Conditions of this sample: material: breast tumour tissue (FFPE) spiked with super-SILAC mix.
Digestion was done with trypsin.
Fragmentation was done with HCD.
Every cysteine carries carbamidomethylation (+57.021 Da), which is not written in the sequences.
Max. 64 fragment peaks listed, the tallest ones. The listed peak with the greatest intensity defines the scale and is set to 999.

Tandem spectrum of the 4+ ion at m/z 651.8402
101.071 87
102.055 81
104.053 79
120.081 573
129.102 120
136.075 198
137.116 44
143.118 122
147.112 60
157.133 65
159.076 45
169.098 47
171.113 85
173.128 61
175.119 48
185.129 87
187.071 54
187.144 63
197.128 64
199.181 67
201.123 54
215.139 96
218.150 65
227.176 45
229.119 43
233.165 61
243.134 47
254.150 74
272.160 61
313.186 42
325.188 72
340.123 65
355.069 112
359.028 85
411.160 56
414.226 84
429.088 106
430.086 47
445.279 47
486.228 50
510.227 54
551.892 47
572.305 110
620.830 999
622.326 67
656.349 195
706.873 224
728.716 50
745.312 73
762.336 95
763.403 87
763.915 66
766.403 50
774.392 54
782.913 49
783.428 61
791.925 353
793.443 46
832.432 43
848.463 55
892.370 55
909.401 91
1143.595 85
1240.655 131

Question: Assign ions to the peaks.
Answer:
ion	m/z
y1	147.112
y2	218.150
y4	445.279
y7	774.392
y11	1143.595
y11++	572.305
y12	1240.655
y12++	620.830
y12+++	414.226
y13++	656.349
y14++	706.873
y15++	763.403
y16++	791.925
y17++	848.463
b7	762.336
b8	909.401
y1-H2O	129.102
y2-NH3	201.123
y16-H2O++	782.913
b3-H2O	340.123
b4-H2O	411.160
b5-H2O	510.227
b7-NH3	745.312
b8-NH3	892.370
a1	102.055
int. AV-CO	143.118
int. AP	169.098
int. AV	171.113
int. LT-CO	187.144
int. LT-H2O	197.128
int. LT	215.139
int. EV	229.119
int. GLT-H2O	254.150
int. GLT	272.160
immonium Q	101.071
immonium F	120.081
immonium Y	136.075

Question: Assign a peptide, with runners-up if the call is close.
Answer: ENNAVYAFLGLTAPPGSKEAEVQAK
Reliability: secure, 99%